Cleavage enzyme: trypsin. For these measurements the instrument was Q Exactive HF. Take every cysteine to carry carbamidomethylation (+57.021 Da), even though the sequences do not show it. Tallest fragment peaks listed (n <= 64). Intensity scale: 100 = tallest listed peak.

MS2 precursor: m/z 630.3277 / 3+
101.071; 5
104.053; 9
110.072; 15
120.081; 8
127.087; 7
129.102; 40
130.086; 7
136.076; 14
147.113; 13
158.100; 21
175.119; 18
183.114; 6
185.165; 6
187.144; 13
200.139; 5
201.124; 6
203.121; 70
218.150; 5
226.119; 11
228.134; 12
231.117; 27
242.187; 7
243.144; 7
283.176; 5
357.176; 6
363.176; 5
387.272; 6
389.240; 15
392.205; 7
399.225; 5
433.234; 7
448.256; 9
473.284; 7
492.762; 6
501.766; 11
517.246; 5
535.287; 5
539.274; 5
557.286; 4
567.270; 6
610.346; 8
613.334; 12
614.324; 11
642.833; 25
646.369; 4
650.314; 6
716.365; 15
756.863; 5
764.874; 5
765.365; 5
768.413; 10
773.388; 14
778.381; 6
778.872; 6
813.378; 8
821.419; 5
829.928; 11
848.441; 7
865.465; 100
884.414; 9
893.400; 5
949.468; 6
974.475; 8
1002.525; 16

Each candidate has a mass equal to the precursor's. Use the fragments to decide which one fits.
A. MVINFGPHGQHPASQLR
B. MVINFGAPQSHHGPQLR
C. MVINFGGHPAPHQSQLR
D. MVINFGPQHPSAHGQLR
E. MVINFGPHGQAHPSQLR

Option D, MVINFGPQHPSAHGQLR.

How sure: secure, 99%
Peak assignments:
175.119: y1
473.284: y4
610.346: y5
768.413: y7
865.465: y8
433.234: y8²⁺
1002.525: y9
501.766: y9²⁺
614.324: y11²⁺
642.833: y12²⁺
716.365: y13²⁺
773.388: y14²⁺
829.928: y15²⁺
231.117: b2
848.441: y8-NH3
492.762: y9-H2O²⁺
557.286: y10-NH3²⁺
764.874: y14-NH3²⁺
821.419: y15-NH3²⁺
203.121: a2
200.139: internal IN-CO
226.119: internal PQ
228.134: internal IN
363.176: internal PQH
101.071: Q immonium
104.053: M immonium
110.072: H immonium
120.081: F immonium